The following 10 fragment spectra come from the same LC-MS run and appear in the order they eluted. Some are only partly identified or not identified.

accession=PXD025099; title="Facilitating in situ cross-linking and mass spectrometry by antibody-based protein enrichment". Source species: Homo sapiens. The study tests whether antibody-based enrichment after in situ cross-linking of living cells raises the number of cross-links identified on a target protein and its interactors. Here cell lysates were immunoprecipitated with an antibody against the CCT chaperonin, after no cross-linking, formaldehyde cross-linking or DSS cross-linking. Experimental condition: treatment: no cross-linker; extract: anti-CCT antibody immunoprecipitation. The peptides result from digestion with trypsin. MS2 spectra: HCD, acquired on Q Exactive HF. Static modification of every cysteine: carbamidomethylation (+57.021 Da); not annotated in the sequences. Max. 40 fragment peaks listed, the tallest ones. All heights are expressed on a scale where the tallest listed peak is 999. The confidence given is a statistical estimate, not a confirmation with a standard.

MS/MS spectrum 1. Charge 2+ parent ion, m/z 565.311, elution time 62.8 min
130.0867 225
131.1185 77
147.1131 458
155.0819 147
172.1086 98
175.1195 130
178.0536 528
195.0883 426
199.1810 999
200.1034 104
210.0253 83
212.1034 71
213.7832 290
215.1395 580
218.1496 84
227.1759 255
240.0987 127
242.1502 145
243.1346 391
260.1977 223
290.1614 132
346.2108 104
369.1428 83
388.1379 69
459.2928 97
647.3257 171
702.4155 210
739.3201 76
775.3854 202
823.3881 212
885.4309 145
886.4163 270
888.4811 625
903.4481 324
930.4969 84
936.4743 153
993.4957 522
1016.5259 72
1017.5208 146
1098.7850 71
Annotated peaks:
147.11	y1 +K
260.20	y2 +I
647.33	y5 +EEE
775.39	y6 +Q
903.45	y7 +Q
1016.53	y8 +L
227.18	b2 +LL
130.09	y1-NH3
885.43	y7-H2O
886.42	y7-NH3
199.18	a2
388.14	internal EEE
Peptide: LLQQEEEIK
Probability: 0.95
Modified residues: none; Residues whose order the peaks leave open: none

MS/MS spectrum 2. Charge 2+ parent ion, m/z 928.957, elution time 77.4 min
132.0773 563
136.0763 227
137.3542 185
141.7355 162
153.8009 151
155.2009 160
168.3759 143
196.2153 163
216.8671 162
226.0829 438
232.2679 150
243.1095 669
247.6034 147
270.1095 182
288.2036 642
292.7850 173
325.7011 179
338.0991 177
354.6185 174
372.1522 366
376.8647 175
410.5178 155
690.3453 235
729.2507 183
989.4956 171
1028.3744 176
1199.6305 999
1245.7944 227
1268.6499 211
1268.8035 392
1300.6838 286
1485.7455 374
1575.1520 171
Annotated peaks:
288.20	y2 +IR
690.35	y6
989.50	y9 +DLA
1199.63	y11 +PL
1300.68	y12 +T
1485.75	y14 +GQ
243.11	b2 +NQ
372.15	b3 +E
226.08	b2-NH3
Peptide: NQEGQTPLDLATADDIR
Probability: 0.90
Modified residues: none; Residues whose order the peaks leave open: N1-Q2, G4-Q5, P7-L8, D9-A11, T12-D15, I16-R17

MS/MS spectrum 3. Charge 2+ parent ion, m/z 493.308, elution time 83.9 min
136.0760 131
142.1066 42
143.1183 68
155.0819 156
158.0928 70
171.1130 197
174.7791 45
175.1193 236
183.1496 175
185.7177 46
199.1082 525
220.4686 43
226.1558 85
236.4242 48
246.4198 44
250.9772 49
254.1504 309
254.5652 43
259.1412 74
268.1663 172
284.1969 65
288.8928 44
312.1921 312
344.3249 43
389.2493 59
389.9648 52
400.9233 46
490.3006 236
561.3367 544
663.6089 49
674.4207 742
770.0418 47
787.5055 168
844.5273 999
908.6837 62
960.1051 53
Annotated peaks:
561.34	y6
674.42	y7 +L
787.51	y8 +L
199.11	b2 +TP
312.19	b3 +L
171.11	a2
284.20	a3
Peptide: TPLLSGKAAK
Probability: 0.90
Modified residues: none; Residues whose order the peaks leave open: T1-P2, S5-K10

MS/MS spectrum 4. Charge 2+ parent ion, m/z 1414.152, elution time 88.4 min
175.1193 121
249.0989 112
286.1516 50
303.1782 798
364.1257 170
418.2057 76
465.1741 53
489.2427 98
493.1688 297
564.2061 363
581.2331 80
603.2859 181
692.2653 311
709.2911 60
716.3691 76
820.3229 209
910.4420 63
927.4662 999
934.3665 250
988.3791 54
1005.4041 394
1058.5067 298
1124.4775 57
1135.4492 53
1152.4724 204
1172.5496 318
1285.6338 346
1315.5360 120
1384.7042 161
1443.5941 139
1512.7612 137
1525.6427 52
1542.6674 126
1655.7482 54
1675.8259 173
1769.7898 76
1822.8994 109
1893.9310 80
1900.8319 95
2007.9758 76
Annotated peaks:
175.12	y1 +R
1172.55	y12
1285.63	y13 +L
1512.76	y15 +LN
1315.54	b12
1542.67	b14 +LN
1655.75	b15 +L
1525.64	b14-NH3
Peptide: LECSGTVSAYCSLNLPGSTDPPTSASR
Probability: 0.60

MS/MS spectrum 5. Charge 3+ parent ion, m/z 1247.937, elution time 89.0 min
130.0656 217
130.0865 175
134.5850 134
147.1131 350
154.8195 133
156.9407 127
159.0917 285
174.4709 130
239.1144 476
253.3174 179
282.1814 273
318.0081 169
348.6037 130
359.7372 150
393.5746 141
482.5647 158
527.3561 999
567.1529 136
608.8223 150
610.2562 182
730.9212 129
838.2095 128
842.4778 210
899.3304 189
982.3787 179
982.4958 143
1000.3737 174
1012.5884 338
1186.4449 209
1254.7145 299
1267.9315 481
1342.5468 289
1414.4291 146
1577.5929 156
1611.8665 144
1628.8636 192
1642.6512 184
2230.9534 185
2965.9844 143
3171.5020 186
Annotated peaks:
147.11	y1 +K
527.36	y5
842.48	y7 +WE
1012.59	y9 +GI
1254.71	y11 +EL
1628.86	y14 +DMK
239.11	b2 +HT
610.26	b5 +QEN
899.33	b7 +CE
1000.37	b8 +T
1186.44	b9 +W
1342.55	b11 +GV
1642.65	b14 +NGE
130.09	y1-NH3
1611.87	y14-NH3
982.38	b8-H2O
282.18	internal PLA
159.09	Imm-W
Peptide: HTQENCETWGVNGETGTLVDMKELGIWEPLAVK
Probability: 0.90
Modified residues: only the fixed ones; Residues whose order the peaks leave open: H1-T2, Q3-N5, C6-E7, G10-V11, N12-E14, T15-V19, D20-K22, E23-L24, G25-I26, W27-E28, P29-V32

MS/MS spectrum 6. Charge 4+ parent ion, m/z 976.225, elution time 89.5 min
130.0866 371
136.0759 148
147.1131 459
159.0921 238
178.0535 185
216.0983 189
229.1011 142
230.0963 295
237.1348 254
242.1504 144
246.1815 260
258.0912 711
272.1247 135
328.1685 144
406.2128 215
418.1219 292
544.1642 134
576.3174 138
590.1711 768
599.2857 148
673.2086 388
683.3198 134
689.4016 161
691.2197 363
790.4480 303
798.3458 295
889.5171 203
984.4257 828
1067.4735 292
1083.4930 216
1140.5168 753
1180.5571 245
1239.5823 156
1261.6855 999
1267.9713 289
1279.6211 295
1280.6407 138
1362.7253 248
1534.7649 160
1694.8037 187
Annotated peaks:
147.11	y1 +K
246.18	y2 +V
406.21	y3 +C
683.32	y5 +NY
798.35	y6 +D
984.43	y7 +W
1083.49	y8 +V
1140.52	y9 +G
1239.58	y10 +V
242.15	b2 +IQ
1067.47	b10
1180.56	b11 +L
1279.62	b12 +V
130.09	y1-NH3
216.10	internal NT
229.10	internal PM
272.12	internal GVD
328.17	internal PMV
599.29	internal PMVAAE
136.08	Imm-Y
159.09	Imm-W
Peptide: IQAEHSESGQLVGVDLNTGEPMVAAEVGVWDNYCVK
Probability: 0.90
Modified residues: only the fixed ones; Residues whose order the peaks leave open: I1-Q2, A3-Q10, G13-E26, N32-Y33

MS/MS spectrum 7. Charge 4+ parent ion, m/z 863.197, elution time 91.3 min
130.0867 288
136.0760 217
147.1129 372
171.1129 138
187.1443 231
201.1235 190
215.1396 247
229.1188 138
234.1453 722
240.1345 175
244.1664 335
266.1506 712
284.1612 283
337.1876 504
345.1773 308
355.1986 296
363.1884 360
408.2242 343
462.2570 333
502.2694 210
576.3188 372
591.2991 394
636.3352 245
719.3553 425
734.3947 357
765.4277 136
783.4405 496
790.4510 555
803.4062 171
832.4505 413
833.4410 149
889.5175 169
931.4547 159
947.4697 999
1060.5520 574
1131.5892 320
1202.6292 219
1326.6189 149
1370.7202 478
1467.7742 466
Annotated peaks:
147.11	y1 +K
234.15	y2 +S
363.19	y3 +E
462.26	y4 +V
591.30	y5 +E
719.36	y6 +Q
832.45	y7 +L
947.47	y8 +D
1060.55	y9 +L
1131.59	y10 +A
1202.63	y11 +A
1370.72	y13 +PA
1467.77	y14 +P
734.39	y14++
931.45	b8
130.09	y1-NH3
345.18	y3-H2O
187.14	internal LT-CO
201.12	internal LS
215.14	internal LT
229.12	internal LD
240.13	internal PAA
266.15	internal PPA
337.19	internal PPAA
408.22	internal PPAAA
Peptide: KAEKDEMVGANFFLTLSTPPAAALDLQEVESK
Probability: 0.90
Modified residues: none; Residues whose order the peaks leave open: K1-V8, G9-T18, P20-A21

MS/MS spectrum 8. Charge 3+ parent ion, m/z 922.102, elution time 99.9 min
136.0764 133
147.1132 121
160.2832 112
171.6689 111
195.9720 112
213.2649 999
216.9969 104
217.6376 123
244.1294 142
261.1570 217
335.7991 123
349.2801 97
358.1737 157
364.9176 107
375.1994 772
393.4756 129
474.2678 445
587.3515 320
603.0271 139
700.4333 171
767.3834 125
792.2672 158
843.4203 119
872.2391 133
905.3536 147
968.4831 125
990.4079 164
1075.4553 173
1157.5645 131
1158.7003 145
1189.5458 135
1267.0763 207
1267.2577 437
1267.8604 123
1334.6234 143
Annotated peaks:
147.11	y1 +K
261.16	y2 +N
375.20	y3 +N
474.27	y4 +V
587.35	y5 +L
700.43	y6 +L
1334.62	y12
792.27	b6
905.35	b7 +L
1075.46	b9 +VA
244.13	y2-NH3
358.17	y3-NH3
Peptide: ICQDCDLVALLEDDSGMELLVNNK
Probability: 0.90
Modified residues: only the fixed ones; Residues whose order the peaks leave open: I1-D6, V8-A9, L10-E12, D13-E18

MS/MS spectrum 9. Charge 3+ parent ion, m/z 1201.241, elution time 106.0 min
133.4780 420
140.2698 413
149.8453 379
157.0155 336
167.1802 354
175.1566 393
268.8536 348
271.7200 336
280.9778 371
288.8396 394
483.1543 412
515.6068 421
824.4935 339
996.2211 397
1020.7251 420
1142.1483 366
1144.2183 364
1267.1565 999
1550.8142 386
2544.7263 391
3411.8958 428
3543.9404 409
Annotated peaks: -
Peptide: none found

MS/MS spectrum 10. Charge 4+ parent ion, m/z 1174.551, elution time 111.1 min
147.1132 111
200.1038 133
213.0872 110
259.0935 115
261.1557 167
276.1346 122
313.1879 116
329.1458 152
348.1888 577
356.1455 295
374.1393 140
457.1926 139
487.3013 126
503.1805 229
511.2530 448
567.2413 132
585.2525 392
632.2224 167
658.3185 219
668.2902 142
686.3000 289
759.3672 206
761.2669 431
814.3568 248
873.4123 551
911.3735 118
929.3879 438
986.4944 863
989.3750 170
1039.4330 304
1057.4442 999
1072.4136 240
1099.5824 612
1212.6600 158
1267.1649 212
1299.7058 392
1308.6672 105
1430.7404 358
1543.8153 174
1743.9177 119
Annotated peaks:
147.11	y1 +K
261.16	y2 +N
348.19	y3 +S
511.25	y4 +Y
658.32	y5 +F
759.37	y6 +T
873.41	y7 +N
986.49	y8 +I
1099.58	y9 +I
1212.66	y10 +L
1299.71	y11 +S
1430.74	y12 +M
1543.82	y13 +L
356.15	b3 +PEE
457.19	b4 +T
585.25	b5 +Q
686.30	b6 +T
814.36	b7 +Q
929.39	b8 +D
1057.44	b9 +Q
567.24	b5-H2O
668.29	b6-H2O
911.37	b8-H2O
1039.43	b9-H2O
200.10	internal QA
259.09	internal EE
276.13	internal FQ
313.19	internal IAQ
329.15	internal QAE
374.14	internal PM[+15.9949]E
503.18	internal PM[+15.9949]EE
632.22	internal PM[+15.9949]EEE
761.27	internal PM[+15.9949]EEEE
Peptide: PEETQTQDQPM[+15.9949]EEEEVETFAFQAEIAQLMSLIINTFYSNK
Probability: 0.98
Modified residues: oxidation on M11; Residues whose order the peaks leave open: P1-E3, P10-Q27